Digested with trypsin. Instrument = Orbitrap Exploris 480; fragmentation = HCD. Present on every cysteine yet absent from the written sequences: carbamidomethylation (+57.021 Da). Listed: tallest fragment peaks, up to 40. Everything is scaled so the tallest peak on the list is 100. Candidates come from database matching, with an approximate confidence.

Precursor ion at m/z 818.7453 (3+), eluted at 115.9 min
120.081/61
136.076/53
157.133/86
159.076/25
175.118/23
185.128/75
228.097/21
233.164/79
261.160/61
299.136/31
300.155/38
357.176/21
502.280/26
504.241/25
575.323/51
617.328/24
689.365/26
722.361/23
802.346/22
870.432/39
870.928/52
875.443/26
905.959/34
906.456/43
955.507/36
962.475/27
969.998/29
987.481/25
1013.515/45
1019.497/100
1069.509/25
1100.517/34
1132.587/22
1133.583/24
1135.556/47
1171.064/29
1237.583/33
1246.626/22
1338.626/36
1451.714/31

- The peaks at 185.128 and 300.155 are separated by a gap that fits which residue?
  The step is 115.027; aspartate (D) has residue mass 115.027 and matches it.

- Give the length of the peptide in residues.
  22 residues in total.

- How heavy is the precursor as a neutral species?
  The expression (m/z − 1.00728) × 3 evaluates to 2453.214 Da.

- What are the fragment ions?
  175.12 is y1, 502.28 is y4, 722.36 is y6, 1100.52 is y9, 1237.58 is y10, 1338.63 is y11, 1451.71 is y12, 905.96 is y15++, 970.00 is y17++, 1013.52 is y18++, 1135.56 is y20++, 1171.06 is y21++, 185.13 is b2, 300.16 is b3, 1069.51 is y19-NH3++, 157.13 is a2, 159.08 is int. TG, 120.08 is Imm-F, 136.08 is Imm-Y, 906.46 is y15++ iso1

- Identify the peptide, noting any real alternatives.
  * IADESGALFVLTHNYTGYPMVR - 0.99
Probably co-isolated: FLENLGSWNPM(+15.99)LAK, charge 2, m/z 818.41; its peaks: 261.16 is b2, 575.32 is y5, 617.33 is b5, 689.37 is y6, 875.44 is y7, 962.48 is y8, 1019.50 is y9, 1132.59 is y10, 1246.63 is y11